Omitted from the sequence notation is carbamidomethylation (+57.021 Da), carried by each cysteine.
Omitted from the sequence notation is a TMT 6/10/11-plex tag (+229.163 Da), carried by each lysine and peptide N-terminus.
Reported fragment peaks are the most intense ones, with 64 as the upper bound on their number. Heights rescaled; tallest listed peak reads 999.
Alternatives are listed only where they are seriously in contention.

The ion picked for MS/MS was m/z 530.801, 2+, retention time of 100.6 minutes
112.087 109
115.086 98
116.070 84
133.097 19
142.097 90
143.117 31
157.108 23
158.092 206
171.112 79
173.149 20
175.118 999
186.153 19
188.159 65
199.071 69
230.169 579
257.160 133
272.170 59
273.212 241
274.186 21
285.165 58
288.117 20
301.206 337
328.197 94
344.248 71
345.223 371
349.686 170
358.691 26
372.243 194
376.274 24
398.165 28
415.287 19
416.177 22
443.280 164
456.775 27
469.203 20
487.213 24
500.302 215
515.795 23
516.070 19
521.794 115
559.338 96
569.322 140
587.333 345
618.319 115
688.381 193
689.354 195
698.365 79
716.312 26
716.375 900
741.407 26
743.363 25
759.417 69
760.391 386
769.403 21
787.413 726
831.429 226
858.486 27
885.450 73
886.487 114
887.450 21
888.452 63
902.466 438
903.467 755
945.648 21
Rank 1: AAAGSEAVR (0.99)
Molecular formula: C41[13C]4H78N13[15N]O15
Cleavages seen: 8 of 8
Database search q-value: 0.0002
From protein: cGMP-dependent protein kinase (CPKG1, Q695H0)
Protein positions: 94-102
Observed mass: 1059.587 Da
Residues whose order the peaks leave open: none
Fragment assignments:
112.087 109 imm(R-17)
115.086 98 ?
116.070 84 ?
133.097 19 ?
142.097 90 ?
143.117 31 int AV-28
157.108 23 y1-18
158.092 206 y1-17
171.112 79 int AV
173.149 20 ?
175.118 999 y1
186.153 19 ?
188.159 65 ?
199.071 69 ?
230.169 579 tag ion
257.160 133 y2-17
272.170 59 ?
273.212 241 a1
274.186 21 y2
285.165 58 ?
288.117 20 int SEA
301.206 337 b1
328.197 94 y3-17
344.248 71 a2
345.223 371 y3
349.686 170 ?
358.691 26 ?
372.243 194 b2
376.274 24 ?
398.165 28 ?
415.287 19 a3
416.177 22 ?
443.280 164 b3
456.775 27 ?
469.203 20 ?
487.213 24 ?
500.302 215 b4
515.795 23 ?
516.070 19 ?
521.794 115 precursor-18^2
559.338 96 a5
569.322 140 b5-18
587.333 345 b5
618.319 115 y6
688.381 193 a6
689.354 195 y7
698.365 79 b6-18
716.312 26 ?
716.375 900 b6
741.407 26 ?
743.363 25 y8-17
759.417 69 a7
760.391 386 y8
769.403 21 b7-18
787.413 726 b7
831.429 226 ?
858.486 27 a8
885.450 73 ?
886.487 114 b8
887.450 21 ?
888.452 63 ?
902.466 438 ?
903.467 755 ?
945.648 21 ?

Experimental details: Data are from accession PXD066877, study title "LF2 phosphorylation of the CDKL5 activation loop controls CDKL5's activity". Species sampled: Chlamydomonas reinhardtii. Sample details: method: TMT 6-plex, Q Exactive Plus. The enzyme used for digestion was trypsin. Ions fragmented via HCD.